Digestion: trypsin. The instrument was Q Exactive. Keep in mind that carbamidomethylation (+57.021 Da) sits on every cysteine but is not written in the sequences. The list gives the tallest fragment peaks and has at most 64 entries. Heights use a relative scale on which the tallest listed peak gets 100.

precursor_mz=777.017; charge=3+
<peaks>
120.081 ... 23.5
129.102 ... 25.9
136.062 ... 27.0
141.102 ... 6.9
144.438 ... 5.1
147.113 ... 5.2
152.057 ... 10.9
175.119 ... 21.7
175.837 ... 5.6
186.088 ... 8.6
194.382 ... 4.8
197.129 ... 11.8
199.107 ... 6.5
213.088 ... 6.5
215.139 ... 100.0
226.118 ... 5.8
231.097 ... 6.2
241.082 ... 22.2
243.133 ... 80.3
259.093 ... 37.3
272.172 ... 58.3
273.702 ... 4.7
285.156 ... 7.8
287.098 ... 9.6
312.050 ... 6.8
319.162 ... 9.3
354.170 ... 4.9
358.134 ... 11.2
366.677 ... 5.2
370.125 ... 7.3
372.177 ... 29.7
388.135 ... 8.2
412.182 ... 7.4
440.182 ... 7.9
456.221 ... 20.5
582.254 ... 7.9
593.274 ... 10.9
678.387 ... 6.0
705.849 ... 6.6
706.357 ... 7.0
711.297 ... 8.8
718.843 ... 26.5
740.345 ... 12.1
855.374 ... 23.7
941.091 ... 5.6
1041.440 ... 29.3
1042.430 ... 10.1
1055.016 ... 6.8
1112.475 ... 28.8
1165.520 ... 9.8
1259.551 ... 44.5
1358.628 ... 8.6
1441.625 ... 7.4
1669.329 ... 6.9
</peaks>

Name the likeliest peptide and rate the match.
  IEEELGDNAVFAGEN[+0.9840]FHHGDK [firm]

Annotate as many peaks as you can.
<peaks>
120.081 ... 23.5 Imm-F
129.102 ... 25.9 y1-H2O
136.062 ... 27.0 ?
141.102 ... 6.9 ?
144.438 ... 5.1 ?
147.113 ... 5.2 y1
152.057 ... 10.9 ?
175.119 ... 21.7 ?
175.837 ... 5.6 ?
186.088 ... 8.6 int NA
194.382 ... 4.8 ?
197.129 ... 11.8 ?
199.107 ... 6.5 ?
213.088 ... 6.5 ?
215.139 ... 100.0 a2
226.118 ... 5.8 ?
231.097 ... 6.2 int EE-CO
241.082 ... 22.2 int EE-H2O
243.133 ... 80.3 b2
259.093 ... 37.3 int EE
272.172 ... 58.3 ?
273.702 ... 4.7 ?
285.156 ... 7.8 int NAV
287.098 ... 9.6 int GDN
312.050 ... 6.8 ?
319.162 ... 9.3 y3
354.170 ... 4.9 b3-H2O
358.134 ... 11.2 int GDNA
366.677 ... 5.2 ?
370.125 ... 7.3 int EEE-H2O
372.177 ... 29.7 b3
388.135 ... 8.2 int EEE
412.182 ... 7.4 ?
440.182 ... 7.9 ?
456.221 ... 20.5 y4
582.254 ... 7.9 ?
593.274 ... 10.9 y5
678.387 ... 6.0 ?
705.849 ... 6.6 ?
706.357 ... 7.0 ?
711.297 ... 8.8 ?
718.843 ... 26.5 ?
740.345 ... 12.1 y6
855.374 ... 23.7 y7
941.091 ... 5.6 ?
1041.440 ... 29.3 y9
1042.430 ... 10.1 ?
1055.016 ... 6.8 ?
1112.475 ... 28.8 y10
1165.520 ... 9.8 ?
1259.551 ... 44.5 y11
1358.628 ... 8.6 y12
1441.625 ... 7.4 ?
1669.329 ... 6.9 ?
</peaks>

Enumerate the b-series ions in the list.
b2 and b3.

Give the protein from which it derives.
Enolase 1 (ENO1, P00924, Saccharomyces cerevisiae), residues 416 to 436.

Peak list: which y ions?
y1, y3, y4, y5, y6, y7, y9, y10, y11 and y12.

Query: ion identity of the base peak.
That peak, m/z 215.139, is a2: the first 2 residues (IE), charge 1+, minus CO.